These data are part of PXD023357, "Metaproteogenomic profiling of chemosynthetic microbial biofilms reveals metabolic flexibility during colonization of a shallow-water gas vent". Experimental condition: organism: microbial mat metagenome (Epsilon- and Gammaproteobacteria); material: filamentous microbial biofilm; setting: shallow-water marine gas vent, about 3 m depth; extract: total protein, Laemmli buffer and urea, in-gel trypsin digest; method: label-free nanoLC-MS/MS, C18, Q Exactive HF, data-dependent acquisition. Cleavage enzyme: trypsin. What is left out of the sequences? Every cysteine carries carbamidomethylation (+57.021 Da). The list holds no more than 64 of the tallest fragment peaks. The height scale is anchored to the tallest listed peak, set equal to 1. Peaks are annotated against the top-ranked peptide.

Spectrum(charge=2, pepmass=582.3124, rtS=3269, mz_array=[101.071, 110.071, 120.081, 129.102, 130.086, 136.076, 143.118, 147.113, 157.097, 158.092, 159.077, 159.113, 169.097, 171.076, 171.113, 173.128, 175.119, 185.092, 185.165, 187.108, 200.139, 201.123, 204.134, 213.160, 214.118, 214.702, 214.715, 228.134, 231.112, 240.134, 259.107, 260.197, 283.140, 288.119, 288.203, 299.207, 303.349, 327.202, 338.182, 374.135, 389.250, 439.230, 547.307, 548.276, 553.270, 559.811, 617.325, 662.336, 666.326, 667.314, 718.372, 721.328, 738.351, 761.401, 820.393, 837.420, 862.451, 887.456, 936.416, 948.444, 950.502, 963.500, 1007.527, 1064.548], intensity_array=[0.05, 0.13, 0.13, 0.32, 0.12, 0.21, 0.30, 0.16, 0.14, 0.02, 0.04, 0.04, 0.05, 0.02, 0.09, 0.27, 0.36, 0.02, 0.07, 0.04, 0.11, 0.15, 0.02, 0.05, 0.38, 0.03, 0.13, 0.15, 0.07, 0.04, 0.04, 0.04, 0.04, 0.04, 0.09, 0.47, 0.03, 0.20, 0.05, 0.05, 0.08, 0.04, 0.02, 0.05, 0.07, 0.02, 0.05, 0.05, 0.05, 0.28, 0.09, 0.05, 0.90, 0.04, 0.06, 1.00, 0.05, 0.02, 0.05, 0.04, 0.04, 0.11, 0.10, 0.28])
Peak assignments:
  175.119 y1
  338.182 y2
  439.230 y3
  553.270 y4
  667.314 y5
  738.351 y6
  837.420 y7
  950.502 y8
  1007.527 y9
  1064.548 y10
  157.097 b2
  214.118 b3
  327.202 b4
  158.092 y1-NH3
  721.328 y6-NH3
  820.393 y7-NH3
  129.102 a2
  299.207 a4
  143.118 int GI-CO
  171.113 int GI
  185.165 int IV-CO
  213.160 int IV
  228.134 int GGI
  136.076 immonium Y
Matches: {"VGGIVANNTYR": "99%"}
Mods: none
Formula: C50H82N16O16
Calculated monoisotopic mass: 1162.6095 Da
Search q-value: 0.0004
Neutral mass: 1162.610 Da
Order taken from the database: none